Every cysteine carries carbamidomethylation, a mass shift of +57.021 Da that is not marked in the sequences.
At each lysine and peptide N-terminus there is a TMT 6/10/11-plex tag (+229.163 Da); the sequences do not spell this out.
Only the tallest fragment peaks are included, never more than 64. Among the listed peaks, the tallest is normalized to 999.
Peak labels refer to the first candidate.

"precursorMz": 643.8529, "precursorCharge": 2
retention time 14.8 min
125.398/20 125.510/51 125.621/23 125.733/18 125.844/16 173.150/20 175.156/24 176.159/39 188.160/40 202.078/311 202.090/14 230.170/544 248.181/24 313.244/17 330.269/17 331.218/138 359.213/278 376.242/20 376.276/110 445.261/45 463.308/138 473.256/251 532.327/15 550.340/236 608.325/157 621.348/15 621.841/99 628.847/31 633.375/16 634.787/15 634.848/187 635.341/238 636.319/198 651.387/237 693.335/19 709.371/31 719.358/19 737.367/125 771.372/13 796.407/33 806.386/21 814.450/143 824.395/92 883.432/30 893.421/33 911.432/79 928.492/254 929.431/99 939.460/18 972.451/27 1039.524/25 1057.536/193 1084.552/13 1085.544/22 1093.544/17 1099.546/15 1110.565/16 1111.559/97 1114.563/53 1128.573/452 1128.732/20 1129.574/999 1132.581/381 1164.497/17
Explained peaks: y1 at 376.276, y2 at 463.308, y3 at 550.340, y4 at 651.387, y5 at 814.450, y6 at 928.492, b1 at 359.213, b2 at 473.256, b3 at 636.319, b4 at 737.367, b5 at 824.395, b6 at 911.432, y3-H2O at 532.327, y4-H2O at 633.375, b4-H2O at 719.358, b5-H2O at 806.386, b6-H2O at 893.421, a1 at 331.218, a2 at 445.261, a3 at 608.325, a4 at 709.371, a5 at 796.407, a6 at 883.432, precursor-H2O 2+ at 634.848, precursor-NH3 2+ at 635.341, tag ion at 230.170
First choice: ENYTSSK - very high
Mods: only the fixed ones
Elemental formula: C50[13C]8H93N11[15N]2O19
Mass error: -0.6 ppm
Bonds covered: 6 of 6
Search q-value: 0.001
Residues the ladder does not order: none

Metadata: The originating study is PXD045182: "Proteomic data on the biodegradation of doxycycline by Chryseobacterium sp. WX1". This one is from Chryseobacterium sp. P567. Sample conditions: strain: WX1; material: cells; time: 24 h; medium: doxycycline degradation medium. Proteins were digested with trypsin. Note that the data were acquired on Orbitrap Exploris 480 with HCD fragmentation.